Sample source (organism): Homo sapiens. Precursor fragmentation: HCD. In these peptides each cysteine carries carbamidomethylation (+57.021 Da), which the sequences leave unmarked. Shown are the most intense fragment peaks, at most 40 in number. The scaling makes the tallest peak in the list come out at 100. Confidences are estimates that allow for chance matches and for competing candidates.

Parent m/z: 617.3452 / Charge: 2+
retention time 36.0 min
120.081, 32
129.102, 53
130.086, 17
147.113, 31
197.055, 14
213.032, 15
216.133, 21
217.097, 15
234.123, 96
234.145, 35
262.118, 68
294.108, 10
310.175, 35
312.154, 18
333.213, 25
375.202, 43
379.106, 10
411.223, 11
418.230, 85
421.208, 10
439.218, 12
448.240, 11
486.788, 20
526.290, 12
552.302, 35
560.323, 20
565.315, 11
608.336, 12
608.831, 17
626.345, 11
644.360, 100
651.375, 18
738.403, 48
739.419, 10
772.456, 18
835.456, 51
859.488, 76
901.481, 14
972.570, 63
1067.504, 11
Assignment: NFLSKPVDVSK, probability 0.99
PTMs: none | Formula: C56H92N14O17 | Theoretical neutral mass: 1232.6765 Da | From protein: Phosphoserine aminotransferase (PSAT1, Q9Y617) | Residues: 180-190 | Precursor neutral mass: 1232.676 Da
Fragment assignments: 120.081 [imm(F)] | 129.102 [y1-H2O] | 130.086 [y1-NH3] | 147.113 [y1] | 216.133 [y2-H2O] | 234.123 [a2] | 234.145 [y2] | 262.118 [b2] | 312.154 [PVD internal] | 333.213 [y3] | 375.202 [b3] | 411.223 [PVDV internal] | 448.240 [y4] | 486.788 [y9^2] | 560.323 [y10^2] | 608.336 [p-H2O^2] | 608.831 [p-NH3^2] | 626.345 [y6-H2O] | 644.360 [y6] | 772.456 [y7] | 859.488 [y8] | 901.481 [b8] | 972.570 [y9]